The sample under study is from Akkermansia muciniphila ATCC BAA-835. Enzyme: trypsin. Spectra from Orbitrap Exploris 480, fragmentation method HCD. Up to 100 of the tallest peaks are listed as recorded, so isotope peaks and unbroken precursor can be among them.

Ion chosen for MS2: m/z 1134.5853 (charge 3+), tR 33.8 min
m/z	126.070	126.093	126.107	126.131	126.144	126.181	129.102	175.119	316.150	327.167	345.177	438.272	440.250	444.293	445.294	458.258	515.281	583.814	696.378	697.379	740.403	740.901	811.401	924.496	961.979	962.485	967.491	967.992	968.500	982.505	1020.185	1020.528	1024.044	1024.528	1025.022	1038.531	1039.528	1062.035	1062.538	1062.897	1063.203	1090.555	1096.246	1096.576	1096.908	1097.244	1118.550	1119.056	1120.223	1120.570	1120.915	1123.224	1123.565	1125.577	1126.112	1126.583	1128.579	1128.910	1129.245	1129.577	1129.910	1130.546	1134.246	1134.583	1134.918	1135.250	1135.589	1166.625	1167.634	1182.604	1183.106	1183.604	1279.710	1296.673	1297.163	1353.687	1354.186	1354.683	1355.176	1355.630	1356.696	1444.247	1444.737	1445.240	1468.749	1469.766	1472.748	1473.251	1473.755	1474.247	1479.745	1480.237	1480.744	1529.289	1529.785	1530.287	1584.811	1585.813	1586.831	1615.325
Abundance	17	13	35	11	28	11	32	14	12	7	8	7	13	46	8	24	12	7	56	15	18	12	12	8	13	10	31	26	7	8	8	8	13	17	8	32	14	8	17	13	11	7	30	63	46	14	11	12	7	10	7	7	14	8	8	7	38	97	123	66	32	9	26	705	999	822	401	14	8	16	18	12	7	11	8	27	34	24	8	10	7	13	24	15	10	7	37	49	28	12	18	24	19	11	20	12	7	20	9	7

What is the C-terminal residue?
Arginine (R)

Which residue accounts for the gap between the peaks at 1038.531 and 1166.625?
With a residue mass of 128.095, lysine (K) matches the gap of 128.094.

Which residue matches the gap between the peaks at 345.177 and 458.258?
Subtraction gives 113.081, which matches the residue mass of leucine or isoleucine (L/I) (113.084).

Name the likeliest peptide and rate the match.
1. DTKLGPEEITRDIPNAGDEALKNLDHDGVIR	0.99

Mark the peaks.
y1+ at 175.119; b3-H2O+ at 327.167; b3+ at 345.177; b4-H2O+ at 440.250; y4+ at 444.293; y4+ 13C at 445.294; b4+ at 458.258; b5+ at 515.281; y10++ at 583.814; y6+ at 696.378; y6+ 13C at 697.379; y13++ at 740.403; y13++ 13C at 740.901; y7+ at 811.401; y8+ at 924.496; b18++ at 961.979; b18++ 13C at 962.485; y18++ at 967.491; y18++ 13C at 967.992; y18++ 13C2 at 968.500; y19++ at 1024.044; y9+ at 1038.531; y9+ 13C at 1039.528; b20++ at 1062.035; b20++ 13C at 1062.538; y30+++ at 1096.246; y30+++ 13C at 1096.576; y30+++ 13C2 at 1096.908; y30+++ 13C3 at 1097.244; b21++ at 1118.550; b21++ 13C at 1119.056; p-H2O+++ at 1128.579; p-NH3+++ at 1128.910; p-NH3+++ 13C at 1129.245; p-NH3+++ 13C2 at 1129.577; p-NH3+++ 13C3 at 1129.910; p+++ at 1134.583; p+++ 13C at 1134.918; p+++ 13C2 at 1135.250; p+++ 13C3 at 1135.589; y10+ at 1166.625; y10+ 13C at 1167.634; b22++ at 1182.604; b22++ 13C at 1183.106; b22++ 13C2 at 1183.604; y11+ at 1279.710; b25++ at 1353.687; b25++ 13C at 1354.186; b25++ 13C2 at 1354.683; b25++ 13C3 at 1355.176; y26++ at 1444.247; y26++ 13C at 1444.737; y26++ 13C2 at 1445.240; b13+ at 1468.749; y27++ at 1472.748; y27++ 13C at 1473.251; y27++ 13C2 at 1473.755; y27++ 13C3 at 1474.247; b27++ at 1479.745; b27++ 13C at 1480.237; b27++ 13C2 at 1480.744; y28++ at 1529.289; y28++ 13C at 1529.785; y28++ 13C2 at 1530.287; y29-NH3++ at 1584.811